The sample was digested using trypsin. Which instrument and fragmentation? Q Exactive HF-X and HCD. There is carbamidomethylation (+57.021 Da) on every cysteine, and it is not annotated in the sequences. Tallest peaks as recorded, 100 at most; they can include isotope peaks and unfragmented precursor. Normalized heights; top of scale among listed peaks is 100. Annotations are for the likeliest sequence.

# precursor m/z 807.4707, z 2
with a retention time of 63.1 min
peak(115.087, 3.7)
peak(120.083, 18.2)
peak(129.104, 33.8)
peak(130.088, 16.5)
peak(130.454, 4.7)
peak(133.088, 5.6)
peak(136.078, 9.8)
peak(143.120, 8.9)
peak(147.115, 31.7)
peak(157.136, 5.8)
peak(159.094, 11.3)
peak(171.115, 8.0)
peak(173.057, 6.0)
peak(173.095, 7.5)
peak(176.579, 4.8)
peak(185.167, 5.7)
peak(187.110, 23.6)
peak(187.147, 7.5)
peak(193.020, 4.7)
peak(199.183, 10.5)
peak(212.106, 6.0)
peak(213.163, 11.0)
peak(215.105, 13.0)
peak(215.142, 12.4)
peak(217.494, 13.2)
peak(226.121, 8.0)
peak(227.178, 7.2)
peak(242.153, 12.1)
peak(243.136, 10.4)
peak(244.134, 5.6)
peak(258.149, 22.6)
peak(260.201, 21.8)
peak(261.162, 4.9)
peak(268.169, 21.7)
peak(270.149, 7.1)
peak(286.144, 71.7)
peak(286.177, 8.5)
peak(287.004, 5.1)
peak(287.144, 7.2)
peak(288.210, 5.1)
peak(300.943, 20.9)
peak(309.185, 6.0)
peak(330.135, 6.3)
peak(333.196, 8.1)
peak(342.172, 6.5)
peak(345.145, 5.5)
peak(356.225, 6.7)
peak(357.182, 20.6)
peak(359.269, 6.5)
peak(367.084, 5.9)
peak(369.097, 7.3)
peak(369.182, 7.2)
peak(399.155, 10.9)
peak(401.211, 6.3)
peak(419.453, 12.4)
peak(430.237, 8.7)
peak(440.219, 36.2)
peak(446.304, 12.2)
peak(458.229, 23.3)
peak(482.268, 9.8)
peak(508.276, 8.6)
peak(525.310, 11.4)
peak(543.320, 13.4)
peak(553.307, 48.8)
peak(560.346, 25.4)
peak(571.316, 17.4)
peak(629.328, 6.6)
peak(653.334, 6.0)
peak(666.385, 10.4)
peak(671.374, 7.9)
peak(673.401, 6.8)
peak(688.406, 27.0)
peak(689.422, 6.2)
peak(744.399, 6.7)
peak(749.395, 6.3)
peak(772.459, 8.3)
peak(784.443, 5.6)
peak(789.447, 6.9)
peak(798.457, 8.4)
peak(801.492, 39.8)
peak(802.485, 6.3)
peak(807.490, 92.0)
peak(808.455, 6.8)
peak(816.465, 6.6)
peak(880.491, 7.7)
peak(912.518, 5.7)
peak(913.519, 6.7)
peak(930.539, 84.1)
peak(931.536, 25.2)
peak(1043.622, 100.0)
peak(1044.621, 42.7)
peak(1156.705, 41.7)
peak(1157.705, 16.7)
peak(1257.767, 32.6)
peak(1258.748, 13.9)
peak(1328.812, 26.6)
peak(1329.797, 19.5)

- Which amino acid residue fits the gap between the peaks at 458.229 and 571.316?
  Gap 113.087: leucine or isoleucine (L/I), residue mass 113.084.

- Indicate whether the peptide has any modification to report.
  Yes, record deamidation on N1.

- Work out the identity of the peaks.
  147.115 = y1 +K, 260.201 = y2 +I, 359.269 = y3 +V, 446.304 = y4 +S, 560.346 = y5 +N, 688.406 = y6 +Q, 801.492 = y7 +L, 930.539 = y8 +E, 1043.622 = y9 +I, 1156.705 = y10 +L, 1257.767 = y11 +T, 173.057 = b2 +N(+0.98)G, 286.144 = b3 +I, 357.182 = b4 +A, 458.229 = b5 +T, 571.316 = b6 +L, 129.104 = y1-H2O, 130.088 = y1-NH3, 543.320 = y5-NH3, 671.374 = y6-NH3, 912.518 = y8-H2O, 913.519 = y8-NH3, 440.219 = b5-H2O, 553.307 = b6-H2O, 666.385 = b7-H2O, 258.149 = a3, 430.237 = a5, 798.457 = prec-H2O 2+, 143.120 = int(GI-CO), 171.115 = int(GI), 173.095 = int(AT), 185.167 = int(VI-CO), 187.110 = int(SV), 187.147 = int(TL-CO), 199.183 = int(LI-CO), 213.163 = int(VI), 215.142 = int(TL), 227.178 = int(LI), 242.153 = int(LQ), 243.136 = int(IE), 268.169 = int(IAT-H2O), 286.177 = int(IAT), 356.225 = int(LIE), 287.144 = b3 13C, 931.536 = y8 13C, 1044.621 = y9 13C, 1157.705 = y10 13C

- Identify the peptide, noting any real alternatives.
    N(+0.98)GIATLIELQNSVIK [very strong]

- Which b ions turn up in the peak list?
  b2, b3, b4, b5 and b6.

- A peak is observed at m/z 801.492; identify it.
  m/z 801.492 is due to y7, that is, the last 7 residues (LQNSVIK), charge 1+.